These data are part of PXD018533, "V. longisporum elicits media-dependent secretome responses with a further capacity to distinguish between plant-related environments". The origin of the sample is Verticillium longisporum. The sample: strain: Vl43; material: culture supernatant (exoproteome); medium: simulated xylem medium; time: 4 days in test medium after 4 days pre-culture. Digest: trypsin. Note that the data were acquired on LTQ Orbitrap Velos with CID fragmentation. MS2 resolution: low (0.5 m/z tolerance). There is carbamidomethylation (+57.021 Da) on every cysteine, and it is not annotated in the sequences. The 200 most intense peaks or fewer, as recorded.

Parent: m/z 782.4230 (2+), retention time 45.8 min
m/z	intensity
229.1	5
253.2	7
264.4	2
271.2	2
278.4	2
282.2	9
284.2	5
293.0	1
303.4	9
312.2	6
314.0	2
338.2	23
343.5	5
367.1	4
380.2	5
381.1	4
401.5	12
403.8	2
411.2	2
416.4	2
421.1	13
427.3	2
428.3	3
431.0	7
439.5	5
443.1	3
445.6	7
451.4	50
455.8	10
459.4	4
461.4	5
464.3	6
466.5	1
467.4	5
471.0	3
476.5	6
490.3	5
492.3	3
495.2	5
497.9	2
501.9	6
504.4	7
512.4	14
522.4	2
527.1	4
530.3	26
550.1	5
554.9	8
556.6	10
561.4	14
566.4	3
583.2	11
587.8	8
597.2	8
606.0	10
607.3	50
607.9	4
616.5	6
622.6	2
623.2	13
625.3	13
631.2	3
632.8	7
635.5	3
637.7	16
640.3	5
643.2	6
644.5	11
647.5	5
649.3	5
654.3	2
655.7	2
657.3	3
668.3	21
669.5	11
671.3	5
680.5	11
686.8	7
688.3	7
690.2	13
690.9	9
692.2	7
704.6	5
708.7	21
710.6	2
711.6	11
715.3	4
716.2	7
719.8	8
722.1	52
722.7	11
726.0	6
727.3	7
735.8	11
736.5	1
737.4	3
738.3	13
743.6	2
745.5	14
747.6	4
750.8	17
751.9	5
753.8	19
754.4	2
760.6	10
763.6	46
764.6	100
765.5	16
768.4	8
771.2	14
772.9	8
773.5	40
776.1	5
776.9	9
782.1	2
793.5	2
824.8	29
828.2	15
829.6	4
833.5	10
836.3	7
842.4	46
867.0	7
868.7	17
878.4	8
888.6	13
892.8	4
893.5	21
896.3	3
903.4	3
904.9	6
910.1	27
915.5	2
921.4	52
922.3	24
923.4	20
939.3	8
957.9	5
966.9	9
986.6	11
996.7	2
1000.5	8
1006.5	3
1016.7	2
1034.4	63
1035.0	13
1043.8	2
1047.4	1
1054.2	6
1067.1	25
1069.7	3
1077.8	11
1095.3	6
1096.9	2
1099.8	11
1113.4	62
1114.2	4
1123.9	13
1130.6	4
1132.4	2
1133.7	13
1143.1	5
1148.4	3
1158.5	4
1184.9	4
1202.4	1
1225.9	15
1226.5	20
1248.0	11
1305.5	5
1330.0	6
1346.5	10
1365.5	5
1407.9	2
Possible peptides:
- IDTTVLQAN[Deamidated]GVLYR, probability 99%
Monoisotopic mass: 1562.8304 Da
Error: +0.7 ppm
Share of listed intensity explained: 33%
Bonds covered: 9 of 13
Residues the ladder does not order: I1-D2, G10-V11, Y13-R14
Explained peaks: y9 = 1034.4 | b11 = 1113.4 | y8 = 921.4 | y6 = 722.1 | y3 = 451.4 | y5 = 607.3 | b8 = 842.4 | p-H2O^2+ = 773.5 | b5 = 530.3 | y8 isotope = 922.3 | y2 = 338.2 | y12^2+ = 668.3 | b12 = 1226.5 | b7 = 771.2 | y10 = 1133.7 | b6-H2O = 625.3 | b4 = 431.0 | b6 = 643.2 | b3-H2O = 312.2 | b2 = 229.1 | b11 isotope = 1114.2